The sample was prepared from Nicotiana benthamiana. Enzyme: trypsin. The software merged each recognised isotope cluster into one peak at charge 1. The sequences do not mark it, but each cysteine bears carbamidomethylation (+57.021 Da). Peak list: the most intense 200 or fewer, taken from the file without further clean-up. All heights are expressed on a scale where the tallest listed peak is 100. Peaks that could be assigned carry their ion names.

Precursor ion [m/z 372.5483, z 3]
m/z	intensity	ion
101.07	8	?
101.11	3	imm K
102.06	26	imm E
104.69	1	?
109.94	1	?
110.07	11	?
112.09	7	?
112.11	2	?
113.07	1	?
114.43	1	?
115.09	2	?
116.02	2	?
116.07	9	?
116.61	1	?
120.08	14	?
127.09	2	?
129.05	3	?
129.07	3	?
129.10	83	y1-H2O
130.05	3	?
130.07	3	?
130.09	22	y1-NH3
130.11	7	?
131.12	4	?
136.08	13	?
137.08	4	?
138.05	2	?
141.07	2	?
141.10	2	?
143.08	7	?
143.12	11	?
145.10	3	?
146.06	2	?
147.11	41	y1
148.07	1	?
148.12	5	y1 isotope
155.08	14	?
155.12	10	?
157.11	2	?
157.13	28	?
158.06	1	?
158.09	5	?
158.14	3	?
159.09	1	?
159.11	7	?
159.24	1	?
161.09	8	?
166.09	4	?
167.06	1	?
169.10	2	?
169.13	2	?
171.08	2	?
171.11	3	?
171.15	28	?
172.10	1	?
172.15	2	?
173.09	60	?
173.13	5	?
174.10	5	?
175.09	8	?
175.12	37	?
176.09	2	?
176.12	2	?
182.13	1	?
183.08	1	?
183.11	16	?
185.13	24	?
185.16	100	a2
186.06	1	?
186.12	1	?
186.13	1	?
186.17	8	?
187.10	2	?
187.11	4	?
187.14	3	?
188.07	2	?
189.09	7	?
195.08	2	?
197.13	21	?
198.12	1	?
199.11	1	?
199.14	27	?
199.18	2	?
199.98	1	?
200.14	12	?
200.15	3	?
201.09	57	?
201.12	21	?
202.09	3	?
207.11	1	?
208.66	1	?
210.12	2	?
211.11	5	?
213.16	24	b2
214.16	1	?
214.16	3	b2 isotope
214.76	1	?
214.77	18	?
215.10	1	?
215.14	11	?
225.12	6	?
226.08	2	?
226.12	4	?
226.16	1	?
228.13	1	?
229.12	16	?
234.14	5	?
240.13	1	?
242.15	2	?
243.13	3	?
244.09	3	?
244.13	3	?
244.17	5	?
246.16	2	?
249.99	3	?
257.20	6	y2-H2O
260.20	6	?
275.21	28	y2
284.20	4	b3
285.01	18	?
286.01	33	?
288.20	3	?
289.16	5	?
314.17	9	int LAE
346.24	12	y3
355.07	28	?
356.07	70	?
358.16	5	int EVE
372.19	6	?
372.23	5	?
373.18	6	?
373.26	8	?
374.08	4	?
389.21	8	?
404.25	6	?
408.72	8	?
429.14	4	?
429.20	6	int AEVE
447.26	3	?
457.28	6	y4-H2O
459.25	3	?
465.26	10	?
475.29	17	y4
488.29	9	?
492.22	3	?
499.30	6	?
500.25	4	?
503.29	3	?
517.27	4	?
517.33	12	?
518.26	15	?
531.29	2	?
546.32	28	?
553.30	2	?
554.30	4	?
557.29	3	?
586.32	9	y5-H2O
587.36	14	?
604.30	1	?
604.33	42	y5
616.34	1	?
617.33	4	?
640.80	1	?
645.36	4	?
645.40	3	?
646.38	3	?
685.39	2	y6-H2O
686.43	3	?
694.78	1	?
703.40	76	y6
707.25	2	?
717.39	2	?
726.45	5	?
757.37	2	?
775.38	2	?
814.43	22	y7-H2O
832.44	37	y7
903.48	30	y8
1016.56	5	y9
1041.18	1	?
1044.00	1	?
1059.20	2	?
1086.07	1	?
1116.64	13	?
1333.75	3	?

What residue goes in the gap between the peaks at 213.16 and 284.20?
Here the gap is 71.04, a match for alanine (A) with its residue mass of 71.04.

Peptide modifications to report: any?
No modification to report.

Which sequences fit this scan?
VLAEVEEAKK - very strong

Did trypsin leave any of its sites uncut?
1, namely after K9.

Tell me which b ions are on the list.
b2 and b3.